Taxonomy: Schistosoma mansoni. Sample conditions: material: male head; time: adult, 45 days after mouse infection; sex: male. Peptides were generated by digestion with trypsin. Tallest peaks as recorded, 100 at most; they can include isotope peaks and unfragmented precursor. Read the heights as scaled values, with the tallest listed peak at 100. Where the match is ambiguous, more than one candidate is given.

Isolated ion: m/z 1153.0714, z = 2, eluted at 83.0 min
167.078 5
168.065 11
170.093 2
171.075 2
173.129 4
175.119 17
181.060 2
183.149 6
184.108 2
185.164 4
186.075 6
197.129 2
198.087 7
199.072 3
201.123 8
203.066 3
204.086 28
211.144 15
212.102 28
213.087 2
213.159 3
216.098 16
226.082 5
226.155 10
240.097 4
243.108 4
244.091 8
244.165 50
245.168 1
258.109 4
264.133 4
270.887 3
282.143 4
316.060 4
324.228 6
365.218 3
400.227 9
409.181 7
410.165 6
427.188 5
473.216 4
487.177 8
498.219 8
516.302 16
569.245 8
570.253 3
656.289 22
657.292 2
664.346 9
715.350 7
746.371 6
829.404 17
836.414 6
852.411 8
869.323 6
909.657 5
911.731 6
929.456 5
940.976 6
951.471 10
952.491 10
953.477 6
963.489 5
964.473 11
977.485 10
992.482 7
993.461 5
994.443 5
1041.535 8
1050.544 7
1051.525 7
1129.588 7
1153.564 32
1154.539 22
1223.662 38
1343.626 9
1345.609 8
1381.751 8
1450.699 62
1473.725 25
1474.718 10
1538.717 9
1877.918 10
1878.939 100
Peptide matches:
#1 QSPNPPSSEASPVVVNEQDVPK - probable, 90%
Molecular formula: C98H157N27O37; Intensity explained: 31%; Backbone bonds with an ion: 5 of 21; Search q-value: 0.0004; Taxon: Schistosoma mansoni; Stretches of unproven order: Q1-S2, P3-N4, P5-S11, P12-V15, N16-V20, P21-K22
Annotation:
  198.087 b(2)-H2O
  199.072 b(2)-NH3
  216.098 b(2)
  226.155 y(2)-H2O
  244.165 y(2)
  245.168 y(2) isotope
  264.133 internal PPS-H2O
  282.143 internal PPS
  409.181 b(4)-H2O
  410.165 b(4)-NH3
  487.177 internal NEQD
  498.219 internal PPSSE
  829.404 y(7)
  1223.662 y(11)
  1878.939 y(18)